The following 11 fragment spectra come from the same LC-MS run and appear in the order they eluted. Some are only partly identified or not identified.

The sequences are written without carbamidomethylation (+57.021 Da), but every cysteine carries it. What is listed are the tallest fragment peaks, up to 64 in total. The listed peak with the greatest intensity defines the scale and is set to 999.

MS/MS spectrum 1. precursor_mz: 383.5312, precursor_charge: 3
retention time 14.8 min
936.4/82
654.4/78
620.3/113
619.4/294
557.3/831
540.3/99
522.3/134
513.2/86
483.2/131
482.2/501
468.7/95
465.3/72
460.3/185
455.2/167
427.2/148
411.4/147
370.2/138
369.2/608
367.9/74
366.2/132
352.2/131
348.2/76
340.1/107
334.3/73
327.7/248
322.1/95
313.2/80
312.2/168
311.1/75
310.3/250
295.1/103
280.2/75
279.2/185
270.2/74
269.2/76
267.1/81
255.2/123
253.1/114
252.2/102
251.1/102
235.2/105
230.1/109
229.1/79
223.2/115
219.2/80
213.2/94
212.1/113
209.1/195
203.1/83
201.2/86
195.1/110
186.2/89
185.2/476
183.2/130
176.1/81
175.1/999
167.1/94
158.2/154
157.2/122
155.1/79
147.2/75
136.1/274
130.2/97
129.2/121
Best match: VIDSDHLGHR, 0.99
Formula: C48H77N17O16
Matched intensity: 44%
Bond coverage: 8 of 9
Protein match: Bifunctional coenzyme A synthase (COASY, Q13057)
Location: 385-394
Cleavage: one end was not made by the enzyme
Annotation: 175.1 y_1; 369.2 y_3; 482.2 y_4; 185.2 a_2; 619.4 y_5; 310.3 y_5 2+ or b_3-H2O; 312.2 y_2; 411.4 y_7 2+; 370.2 y_3 isotope; 352.2 y_3-NH3; 483.2 y_4 isotope; 620.3 y_5 isotope; 195.1 b_2-H2O; 295.1 y_2-NH3; 468.7 y_8 2+; 936.4 y_8; 367.9 y_6 2+; 334.3 b_6 2+; 465.3 y_4-NH3

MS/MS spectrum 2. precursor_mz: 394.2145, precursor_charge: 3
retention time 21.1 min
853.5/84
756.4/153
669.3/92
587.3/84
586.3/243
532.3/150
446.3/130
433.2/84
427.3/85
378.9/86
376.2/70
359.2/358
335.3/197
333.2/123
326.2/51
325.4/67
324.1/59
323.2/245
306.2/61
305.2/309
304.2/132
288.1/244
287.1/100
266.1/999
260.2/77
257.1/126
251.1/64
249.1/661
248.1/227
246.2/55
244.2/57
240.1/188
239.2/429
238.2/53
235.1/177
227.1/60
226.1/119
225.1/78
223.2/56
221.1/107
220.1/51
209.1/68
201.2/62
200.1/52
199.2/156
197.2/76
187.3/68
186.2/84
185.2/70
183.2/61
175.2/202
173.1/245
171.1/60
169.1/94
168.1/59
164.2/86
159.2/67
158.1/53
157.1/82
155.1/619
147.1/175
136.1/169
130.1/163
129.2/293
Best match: IITPSHVEER, 0.99
Formula: C51H85N15O17
Matched intensity: 19%
Bond coverage: 7 of 9
Protein match: Kynureninase (KYNU, Q16719)
Location: 390-399
Cleavage: one end was not made by the enzyme
Annotation: 175.2 y_1; 335.3 y_5 2+; 199.2 a_2; 756.4 y_6; 532.3 y_4; 304.2 y_2; 257.1 b_5 2+; 287.1 y_2-NH3; 669.3 y_5; 378.9 y_6 2+; 427.3 y_7 2+; 433.2 y_3; 853.5 y_7; 157.1 y_1-H2O; 209.1 b_2-H2O; 325.4 b_6 2+

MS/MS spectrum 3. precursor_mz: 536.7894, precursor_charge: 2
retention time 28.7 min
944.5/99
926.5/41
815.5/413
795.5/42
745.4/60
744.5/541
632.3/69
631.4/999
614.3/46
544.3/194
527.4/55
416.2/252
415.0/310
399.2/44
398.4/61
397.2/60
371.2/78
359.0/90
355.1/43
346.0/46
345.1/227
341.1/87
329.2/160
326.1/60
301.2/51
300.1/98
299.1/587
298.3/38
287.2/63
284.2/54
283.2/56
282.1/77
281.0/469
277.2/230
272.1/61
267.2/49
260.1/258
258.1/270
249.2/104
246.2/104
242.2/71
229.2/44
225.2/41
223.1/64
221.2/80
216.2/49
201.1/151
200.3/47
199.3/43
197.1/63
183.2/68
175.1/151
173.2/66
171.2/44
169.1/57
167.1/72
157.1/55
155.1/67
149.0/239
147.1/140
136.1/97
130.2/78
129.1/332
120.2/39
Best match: GAEALSQAVAR, 0.99
Formula: C44H77N15O16
Matched intensity: 41%
Bond coverage: 7 of 10
Protein match: Stalled ribosome sensor GCN1 (GCN1, Q92616)
Location: 1179-1189
Cleavage: one end was not made by the enzyme
Annotation: 631.4 y_6; 744.5 y_7; 815.5 y_8; 129.1 b_2; 258.1 b_3; 544.3 y_5; 329.2 b_4; 175.1 y_1; 246.2 y_2; 944.5 y_9; 632.3 y_6 isotope; 745.4 y_7 isotope; 527.4 y_5-NH3; 157.1 y_1-H2O; 614.3 y_6-NH3; 229.2 y_2-NH3; 926.5 y_9-H2O

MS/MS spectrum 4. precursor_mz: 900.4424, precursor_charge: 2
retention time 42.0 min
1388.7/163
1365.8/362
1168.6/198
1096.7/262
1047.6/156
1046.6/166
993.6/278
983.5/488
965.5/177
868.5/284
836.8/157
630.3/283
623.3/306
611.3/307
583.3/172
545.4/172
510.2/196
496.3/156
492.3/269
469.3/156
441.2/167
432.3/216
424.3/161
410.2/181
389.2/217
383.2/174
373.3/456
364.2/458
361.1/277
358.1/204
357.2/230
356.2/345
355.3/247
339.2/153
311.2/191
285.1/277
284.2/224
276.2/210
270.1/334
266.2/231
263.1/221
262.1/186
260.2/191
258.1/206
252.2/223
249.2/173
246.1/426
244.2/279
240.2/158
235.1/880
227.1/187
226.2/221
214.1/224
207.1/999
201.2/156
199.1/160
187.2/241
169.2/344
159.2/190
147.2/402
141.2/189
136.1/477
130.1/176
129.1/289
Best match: SFEAPATIN[+0.9840]SASLHPEK, 0.98
Formula: C79H122N20O28
Matched intensity: 39%
Bond coverage: 11 of 16
Protein match: Serine-threonine kinase receptor-associated protein (STRAP, Q9Y3F4)
Location: 219-235
Annotation: 207.1 a_2; 235.1 b_2; 983.5 y_9; 364.2 b_3; 373.3 y_3; 147.2 y_1; 1365.8 y_13; 356.2 y_3-NH3; 623.3 y_5; 129.1 y_1-H2O; 868.5 y_8; 492.3 y_4-H2O or y_9 2+; 1096.7 y_10; 355.3 y_3-H2O; 276.2 y_2; 510.2 y_4; 965.5 y_9-H2O

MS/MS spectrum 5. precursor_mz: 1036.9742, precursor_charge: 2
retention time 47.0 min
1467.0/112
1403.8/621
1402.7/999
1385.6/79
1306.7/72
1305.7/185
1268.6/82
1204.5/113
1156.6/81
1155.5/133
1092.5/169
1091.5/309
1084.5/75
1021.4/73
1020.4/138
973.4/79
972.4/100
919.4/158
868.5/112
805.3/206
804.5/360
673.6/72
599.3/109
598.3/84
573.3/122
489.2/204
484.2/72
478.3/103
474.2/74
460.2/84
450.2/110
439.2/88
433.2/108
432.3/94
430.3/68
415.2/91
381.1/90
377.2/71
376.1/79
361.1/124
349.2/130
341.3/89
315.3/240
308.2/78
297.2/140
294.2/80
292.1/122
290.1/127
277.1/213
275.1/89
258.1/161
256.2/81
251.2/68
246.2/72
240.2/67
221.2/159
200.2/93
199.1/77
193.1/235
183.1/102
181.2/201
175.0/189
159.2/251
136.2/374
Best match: none found

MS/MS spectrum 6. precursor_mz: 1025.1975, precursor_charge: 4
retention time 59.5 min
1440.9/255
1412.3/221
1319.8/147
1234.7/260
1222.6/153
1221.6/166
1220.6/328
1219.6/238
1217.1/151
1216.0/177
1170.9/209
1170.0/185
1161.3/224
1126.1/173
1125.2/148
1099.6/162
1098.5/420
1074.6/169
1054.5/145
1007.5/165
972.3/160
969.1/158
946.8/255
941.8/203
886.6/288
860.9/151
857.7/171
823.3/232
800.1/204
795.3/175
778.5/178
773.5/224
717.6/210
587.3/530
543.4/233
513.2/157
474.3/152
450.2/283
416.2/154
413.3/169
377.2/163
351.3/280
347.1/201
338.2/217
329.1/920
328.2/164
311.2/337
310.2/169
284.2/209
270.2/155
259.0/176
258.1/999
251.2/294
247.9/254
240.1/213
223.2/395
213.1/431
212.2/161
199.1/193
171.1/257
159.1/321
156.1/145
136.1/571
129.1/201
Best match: SAVAVYSYSCEGPEEESEDDSHLEGRDPDIWHVGFK selected as M+1, 0.90
Formula: C177H254N46O65S
Matched intensity: 44%
Bond coverage: 13 of 35
Protein match: Alpha-ketoglutarate-dependent dioxygenase FTO (FTO, Q9C0B1)
Location: 240-275
Annotation: 258.1 b_3; 329.1 b_4; 136.1 imm. Y; 587.3 y_5; 1098.5 y_9; 311.2 b_4-H2O; 886.6 y_7; 450.2 y_4; 351.3 y_3; 1234.7 y_21 2+; 1440.9 y_25 2+; 823.3 b_8-H2O or y_21 3+; 773.5 y_6; 1412.3 y_24 2+; 240.1 b_3-H2O; 941.8 y_24 3+; 129.1 y_1-H2O; 1170.0 y_20 2+; 778.5 y_13 2+; 1099.6 y_9 isotope

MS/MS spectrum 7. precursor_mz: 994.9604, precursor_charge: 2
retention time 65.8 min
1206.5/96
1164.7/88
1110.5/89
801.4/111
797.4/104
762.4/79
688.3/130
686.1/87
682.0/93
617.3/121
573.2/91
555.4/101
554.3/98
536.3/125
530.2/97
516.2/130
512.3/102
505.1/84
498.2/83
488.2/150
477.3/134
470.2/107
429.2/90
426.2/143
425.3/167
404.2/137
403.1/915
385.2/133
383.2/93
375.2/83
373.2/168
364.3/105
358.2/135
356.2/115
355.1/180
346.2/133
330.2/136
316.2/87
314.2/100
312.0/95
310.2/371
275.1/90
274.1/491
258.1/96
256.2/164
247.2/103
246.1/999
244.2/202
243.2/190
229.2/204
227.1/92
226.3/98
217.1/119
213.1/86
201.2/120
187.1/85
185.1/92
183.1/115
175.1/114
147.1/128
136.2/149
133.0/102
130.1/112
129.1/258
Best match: CLELFSELAEDKEN[+0.9840]YK, 0.99
Formula: C87H133N19O32S
Matched intensity: 49%
Bond coverage: 9 of 15
Protein match: Heat shock protein HSP 90-beta (HSP90AB1, P08238)
Location: 412-427
Annotation: 246.1 a_2; 403.1 b_3; 274.1 b_2; 310.2 y_2; 129.1 y_1-H2O; 425.3 y_3; 256.2 b_2-H2O; 488.2 a_4; 136.2 imm. Y; 404.2 b_3 isotope; 385.2 b_3-H2O; 516.2 b_4; 147.1 y_1; 536.3 y_4-H2O; 797.4 y_6; 133.0 a_1; 554.3 y_4; 1110.5 y_9; 375.2 a_3; 498.2 b_4-H2O

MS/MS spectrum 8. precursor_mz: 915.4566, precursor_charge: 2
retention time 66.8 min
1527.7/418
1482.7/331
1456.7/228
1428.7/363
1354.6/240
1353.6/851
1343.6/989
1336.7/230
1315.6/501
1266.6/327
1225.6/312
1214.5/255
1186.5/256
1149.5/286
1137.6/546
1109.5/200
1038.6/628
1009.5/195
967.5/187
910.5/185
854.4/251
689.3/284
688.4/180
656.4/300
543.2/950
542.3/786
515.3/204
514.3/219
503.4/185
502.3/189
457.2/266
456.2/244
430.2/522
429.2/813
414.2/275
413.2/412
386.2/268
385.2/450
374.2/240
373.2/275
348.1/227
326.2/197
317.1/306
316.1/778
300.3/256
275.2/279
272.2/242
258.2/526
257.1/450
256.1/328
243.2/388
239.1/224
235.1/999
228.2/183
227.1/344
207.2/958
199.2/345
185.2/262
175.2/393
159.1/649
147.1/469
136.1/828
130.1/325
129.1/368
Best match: AYLESEVAISEELVQK plus a sodium ion in place of a proton (+21.982 Da), site not determined, 0.90
Protein match: Reticulon-4 (RTN4, Q9NQC3)
Location: 1075-1090
Annotation: 235.1 b_2; 1343.6 b_12; 207.2 a_2; 1353.6 y_12; 136.1 imm. Y; 1038.6 y_9; 1137.6 y_10; 258.2 y_2-NH3; 147.1 y_1; 257.1 y_2-H2O; 129.1 y_1-H2O; 1482.7 y_13; 1266.6 y_11; 275.2 y_2; 854.4 y_7; 374.2 y_3; 1354.6 y_12 isotope; 1336.7 y_12-NH3; 1456.7 b_13; 348.1 b_3; 967.5 y_8

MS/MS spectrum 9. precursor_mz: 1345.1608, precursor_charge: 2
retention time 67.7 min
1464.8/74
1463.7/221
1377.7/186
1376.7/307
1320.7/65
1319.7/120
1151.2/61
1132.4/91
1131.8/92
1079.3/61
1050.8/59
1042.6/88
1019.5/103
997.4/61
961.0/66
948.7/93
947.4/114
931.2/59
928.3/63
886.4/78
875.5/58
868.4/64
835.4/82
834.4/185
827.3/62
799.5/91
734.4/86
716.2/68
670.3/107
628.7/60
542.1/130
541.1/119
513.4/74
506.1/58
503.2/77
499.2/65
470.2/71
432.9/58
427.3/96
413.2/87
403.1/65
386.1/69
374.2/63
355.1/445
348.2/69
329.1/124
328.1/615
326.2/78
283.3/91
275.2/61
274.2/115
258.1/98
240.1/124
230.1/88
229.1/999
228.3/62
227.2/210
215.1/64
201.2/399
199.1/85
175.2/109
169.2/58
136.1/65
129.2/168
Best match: DLVVPEKWEESGPQFITNSEEVR selected as M+1, 0.99
Formula: C119H182N30O41
Matched intensity: 48%
Bond coverage: 11 of 22
Protein match: Mitotic spindle assembly checkpoint protein MAD2A (MAD2L1, Q13257)
Location: 160-182
Annotation: 229.1 b_2; 328.1 b_3; 201.2 a_2; 1376.7 y_12; 1463.7 y_13; 1377.7 y_12 isotope; 834.4 y_7; 1319.7 y_11; 274.2 y_2; 947.4 y_8; 175.2 y_1; 427.3 b_4; 1131.8 y_19 2+; 835.4 y_7 isotope; 1464.8 y_13 isotope; 386.1 y_3-NH3; 403.1 y_3; 1320.7 y_11 isotope

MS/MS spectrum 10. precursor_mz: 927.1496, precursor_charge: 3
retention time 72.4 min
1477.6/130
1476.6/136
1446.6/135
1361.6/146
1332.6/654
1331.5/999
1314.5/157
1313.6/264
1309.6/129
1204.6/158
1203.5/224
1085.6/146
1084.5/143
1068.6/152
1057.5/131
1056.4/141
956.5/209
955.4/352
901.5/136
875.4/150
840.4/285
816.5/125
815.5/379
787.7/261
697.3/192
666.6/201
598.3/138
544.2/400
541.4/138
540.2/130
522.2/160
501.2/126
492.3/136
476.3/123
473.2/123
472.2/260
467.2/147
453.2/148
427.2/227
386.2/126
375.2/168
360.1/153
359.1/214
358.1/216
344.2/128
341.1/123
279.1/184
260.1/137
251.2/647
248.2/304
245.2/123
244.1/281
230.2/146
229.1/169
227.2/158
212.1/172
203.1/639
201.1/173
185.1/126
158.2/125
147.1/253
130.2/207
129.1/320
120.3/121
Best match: HSLDLSSPNMANTVNAALKPLETLSR, 0.55
Annotation: 815.5 y_7; 840.4 b_24 3+ or y_16-H2O 2+; 244.1 y_2-H2O; 472.2 y_8 2+; 1203.5 b_23 2+; 358.1 y_3-NH3; 375.2 y_3; 227.2 b_4 2+; 453.2 b_4; 1056.4 y_9; 816.5 y_7 isotope; 158.2 y_1-NH3; 476.3 y_4

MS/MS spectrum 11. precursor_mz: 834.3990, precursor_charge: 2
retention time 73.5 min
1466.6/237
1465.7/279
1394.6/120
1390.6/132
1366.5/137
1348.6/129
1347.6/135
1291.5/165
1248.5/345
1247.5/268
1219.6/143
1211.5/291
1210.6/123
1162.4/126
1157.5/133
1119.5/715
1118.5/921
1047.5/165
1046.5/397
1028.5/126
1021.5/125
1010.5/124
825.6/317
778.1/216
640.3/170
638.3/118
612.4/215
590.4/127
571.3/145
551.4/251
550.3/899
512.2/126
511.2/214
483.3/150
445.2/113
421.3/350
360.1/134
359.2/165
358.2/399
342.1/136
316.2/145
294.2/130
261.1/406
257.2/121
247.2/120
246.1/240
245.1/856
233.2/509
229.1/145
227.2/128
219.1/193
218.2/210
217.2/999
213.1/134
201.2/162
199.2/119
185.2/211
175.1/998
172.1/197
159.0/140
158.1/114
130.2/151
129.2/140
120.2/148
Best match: IFVEESIYDEFVR, carrying a sodium ion in place of a proton (+21.982 Da) at an undetermined site, 0.90
Protein match: Aldehyde dehydrogenase 1A1 (ALDH1A1, P00352)
Location: 309-321
Annotation: 175.1 y_1; 1118.5 b_9; 550.3 y_4; 1119.5 b_9 isotope; 233.2 a_2; 261.1 b_2; 421.3 y_3; 825.6 precursor-H2O 2+; 1465.7 a_12; 1247.5 b_10; 551.4 y_4 isotope; 778.1 y_12 2+; 612.4 a_5; 511.2 b_4; 640.3 b_5; 483.3 a_4; 120.2 imm. F; 342.1 b_3-H2O; 1157.5 y_9; 1390.6 y_11-NH3; 1028.5 y_8; 1010.5 y_8-H2O; 257.2 y_2-NH3; 1394.6 b_11; 158.1 y_1-NH3

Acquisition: This one is from Homo sapiens. The sample: run type: fraction series; strain: HCCLM3; material: cultured cells; health: hepatocellular carcinoma; medium: DMEM with 10% fetal bovine serum; extract: whole-cell lysate tryptic peptides, high-pH reversed-phase fractionated; fraction: 3. Cleaved with trypsin. Peptides were fragmented with HCD and the spectra were recorded on Q Exactive HF. Fragment tolerance: 0.5 m/z.